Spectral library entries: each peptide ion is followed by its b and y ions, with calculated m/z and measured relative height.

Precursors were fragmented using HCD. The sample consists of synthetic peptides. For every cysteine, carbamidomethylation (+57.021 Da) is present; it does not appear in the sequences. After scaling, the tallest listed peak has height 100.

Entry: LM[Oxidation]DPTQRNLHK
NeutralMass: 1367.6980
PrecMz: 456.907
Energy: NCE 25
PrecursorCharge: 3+
mz: [147.113, 261.127, 284.172, 376.154, 448.757, 486.732, 497.283, 543.274, 554.797, 611.803, 628.314, 972.457, 1085.541]
h: [8, 14, 3, 16, 3, 2, 91, 1, 100, 6, 79, 2, 3]
label: ["y1", "b2", "y2", "b3", "y7^2", "b8^2", "y8^2", "b9^2", "y9^2", "b10^2", "y10^2", "b8", "b9"]

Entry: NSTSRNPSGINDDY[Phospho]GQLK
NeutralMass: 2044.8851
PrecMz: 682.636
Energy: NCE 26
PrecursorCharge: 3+
mz: [147.113, 202.082, 260.197, 303.130, 330.657, 402.170, 422.699, 445.277, 451.210, 459.684, 507.752, 516.705, 546.263, 564.773, 573.247, 601.758, 622.287, 660.306, 688.307, 693.800, 750.822, 803.333, 828.872, 844.391, 872.389, 901.412, 918.360, 922.912, 966.428, 1014.496, 1032.403, 1145.487, 1202.509, 1289.541]
h: [10, 29, 7, 2, 2, 2, 9, 9, 16, 11, 21, 51, 6, 8, 10, 9, 7, 25, 20, 28, 2, 32, 10, 12, 60, 54, 55, 93, 17, 30, 100, 5, 22, 3]
label: ["y1", "b2", "y2", "b3", "b6^2", "y6^2", "b8^2", "y4", "b9^2", "y7^2", "b10^2", "y8^2", "b5", "b11^2", "y9^2", "y10^2", "b12^2", "b6", "y5", "y12^2", "y13^2", "y6", "y14^2", "b8", "y15^2", "b9", "y7", "y16^2", "y17^2", "b10", "y8", "y9", "y10", "y11"]

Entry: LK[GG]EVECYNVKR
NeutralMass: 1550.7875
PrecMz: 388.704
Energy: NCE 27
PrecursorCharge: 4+
mz: [175.119, 178.618, 201.645, 243.140, 258.666, 303.214, 340.198, 356.229, 356.515, 402.282, 420.213, 480.242, 484.735, 485.272, 516.325, 534.269, 584.340, 598.790, 679.389, 839.419, 968.462, 1067.530]
h: [40, 6, 4, 13, 7, 32, 37, 14, 3, 27, 100, 19, 79, 32, 60, 33, 5, 34, 59, 30, 25, 3]
label: ["y1", "b2^2", "y3^2", "b3^2", "y4^2", "y2", "y5^2", "b2", "y8^3", "y3", "y6^2", "y10^3", "y7^2", "b3", "y4", "y8^2", "b4", "y9^2", "y5", "y6", "y7", "y8"]

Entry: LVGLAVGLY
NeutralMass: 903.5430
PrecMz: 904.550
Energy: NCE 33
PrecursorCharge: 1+
mz: [182.081, 213.160, 270.181, 295.165, 352.187, 383.265, 451.255, 454.302, 553.371, 610.392, 723.476]
h: [27, 29, 100, 25, 8, 30, 13, 73, 16, 13, 10]
label: ["y1", "b2", "b3", "y2", "y3", "b4", "y4", "b5", "b6", "b7", "b8"]

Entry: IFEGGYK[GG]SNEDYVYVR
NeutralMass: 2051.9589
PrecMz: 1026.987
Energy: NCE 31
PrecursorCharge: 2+
mz: [175.119, 261.160, 274.187, 390.202, 437.251, 447.224, 504.245, 536.319, 667.309, 693.836, 699.382, 775.368, 803.878, 814.409, 832.389, 896.910, 909.446, 943.452, 970.445, 996.479, 1057.495, 1144.527, 1239.564, 1386.665, 1549.728, 1606.750, 1616.723, 1663.771, 1792.814]
h: [25, 23, 14, 5, 50, 3, 2, 16, 5, 11, 36, 12, 6, 22, 13, 10, 10, 14, 25, 4, 36, 100, 2, 31, 5, 9, 2, 14, 5]
label: ["y1", "b2", "y2", "b3", "y3", "b4", "b5", "y4", "b6", "y10^2", "y5", "y11^2", "y12^2", "y6", "y13^2", "y14^2", "b7", "y7", "y15^2", "b8", "y8", "y9", "b10", "y10", "y11", "y12", "b13", "y13", "y14"]

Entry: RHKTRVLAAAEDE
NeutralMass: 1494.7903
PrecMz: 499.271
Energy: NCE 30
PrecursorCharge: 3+
mz: [148.060, 263.087, 446.285, 481.804, 517.323, 552.841, 617.362, 674.876]
h: [30, 27, 3, 6, 31, 55, 100, 90]
label: ["y1", "y2", "b7^2", "b8^2", "b9^2", "b10^2", "b11^2", "b12^2"]

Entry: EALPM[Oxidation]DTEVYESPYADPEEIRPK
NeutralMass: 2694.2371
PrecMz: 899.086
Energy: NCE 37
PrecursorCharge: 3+
mz: [201.087, 244.166, 314.171, 400.267, 434.748, 492.261, 513.351, 642.393, 657.838, 701.354, 771.436, 868.489, 903.376, 983.516, 1002.445, 1054.553, 1217.616, 1314.669, 1401.701, 1530.743, 1693.807]
h: [27, 4, 1, 5, 14, 2, 15, 12, 4, 1, 7, 100, 2, 11, 2, 10, 5, 13, 5, 2, 2]
label: ["b2", "y2", "b3", "y3", "y7^2", "y8^2", "y4", "y5", "y11^2", "y12^2", "y6", "y7", "b8", "y8", "b9", "y9", "y10", "y11", "y12", "y13", "y14"]

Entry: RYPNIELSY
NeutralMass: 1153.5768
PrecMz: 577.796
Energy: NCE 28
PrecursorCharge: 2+
mz: [182.081, 269.113, 320.172, 322.679, 382.197, 387.201, 443.743, 487.259, 531.267, 644.352, 773.394, 886.478, 973.510]
h: [40, 65, 4, 6, 6, 20, 5, 11, 16, 31, 100, 79, 33]
label: ["y1", "y2", "b2", "b5^2", "y3", "b6^2", "b7^2", "b8^2", "b4", "b5", "b6", "b7", "b8"]

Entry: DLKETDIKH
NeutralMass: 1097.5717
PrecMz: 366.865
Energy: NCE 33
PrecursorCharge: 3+
mz: [156.077, 199.132, 229.118, 256.645, 284.172, 371.690, 397.256, 435.738, 486.256, 512.283, 587.304, 613.330, 702.330, 742.373]
h: [100, 28, 3, 1, 27, 1, 7, 6, 6, 4, 4, 5, 2, 5]
label: ["y1", "y3^2", "b2", "y4^2", "y2", "y6^2", "y3", "y7^2", "b4", "y4", "b5", "y5", "b6", "y6"]

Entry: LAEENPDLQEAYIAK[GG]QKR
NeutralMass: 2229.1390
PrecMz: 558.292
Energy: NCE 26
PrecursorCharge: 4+
mz: [175.119, 185.128, 314.171, 372.727, 429.269, 431.272, 443.214, 510.801, 546.320, 557.257, 558.637, 610.841, 654.309, 673.410, 674.870, 731.412, 744.448, 769.336, 788.926, 837.452, 857.532, 882.420, 894.474]
h: [10, 100, 12, 8, 9, 3, 8, 22, 41, 32, 43, 77, 20, 5, 56, 52, 10, 39, 13, 14, 5, 9, 5]
label: ["y1", "b2", "b3", "y5^2", "y6^2", "y3", "b4", "y7^2", "y8^2", "b5", "y13^3", "y9^2", "b6", "y4", "y10^2", "y11^2", "y5", "b7", "y12^2", "y13^2", "y6", "b8", "y14^2"]

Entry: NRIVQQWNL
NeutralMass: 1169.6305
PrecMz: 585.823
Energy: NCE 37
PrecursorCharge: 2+
mz: [132.102, 246.145, 271.151, 384.235, 432.224, 483.304, 611.362, 739.421, 925.500, 1039.543]
h: [12, 19, 34, 28, 11, 62, 79, 100, 16, 11]
label: ["y1", "y2", "b2", "b3", "y3", "b4", "b5", "b6", "b7", "b8"]

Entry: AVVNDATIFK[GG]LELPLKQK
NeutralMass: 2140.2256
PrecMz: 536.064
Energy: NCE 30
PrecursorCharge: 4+
mz: [147.113, 171.113, 270.181, 275.171, 307.205, 363.747, 384.224, 403.266, 428.269, 453.278, 484.811, 490.973, 499.251, 516.350, 524.656, 570.288, 586.677, 605.880, 613.403, 624.691, 657.714, 671.336, 679.414, 726.487, 735.956, 786.480, 821.998, 855.530, 879.512, 936.533, 968.614, 1210.752, 1357.820]
h: [16, 98, 6, 15, 21, 16, 3, 12, 3, 14, 9, 7, 11, 6, 3, 4, 3, 35, 87, 12, 15, 5, 100, 25, 48, 68, 41, 25, 85, 66, 27, 5, 9]
label: ["y1", "b2", "b3", "y2", "y5^2", "y6^2", "b4", "y3", "y7^2", "y10^3", "y8^2", "y11^3", "b5", "y4", "y12^3", "b6", "y14^3", "y9^2", "y5", "y15^3", "y16^3", "b7", "y10^2", "y6", "y11^2", "y12^2", "y13^2", "y7", "y14^2", "y15^2", "y8", "y9", "y10"]

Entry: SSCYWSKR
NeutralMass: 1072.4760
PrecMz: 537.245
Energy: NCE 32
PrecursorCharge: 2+
mz: [175.071, 175.119, 303.214, 335.102, 370.198, 390.246, 450.213, 493.729, 498.165, 576.325, 684.245, 739.389, 899.419, 986.451]
h: [21, 34, 8, 20, 7, 48, 75, 41, 3, 95, 3, 100, 64, 3]
label: ["b2", "y1", "y2", "b3", "y5^2", "y3", "y6^2", "y7^2", "b4", "y4", "b5", "y5", "y6", "y7"]

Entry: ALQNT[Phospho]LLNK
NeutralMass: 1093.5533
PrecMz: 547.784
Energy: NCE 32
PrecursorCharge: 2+
mz: [147.113, 185.128, 261.156, 313.187, 374.240, 455.723, 487.324, 512.265, 782.381, 910.439]
h: [46, 75, 100, 22, 75, 33, 43, 15, 52, 10]
label: ["y1", "b2", "y2", "b3", "y3", "y7^2", "y4", "y8^2", "y6", "y7"]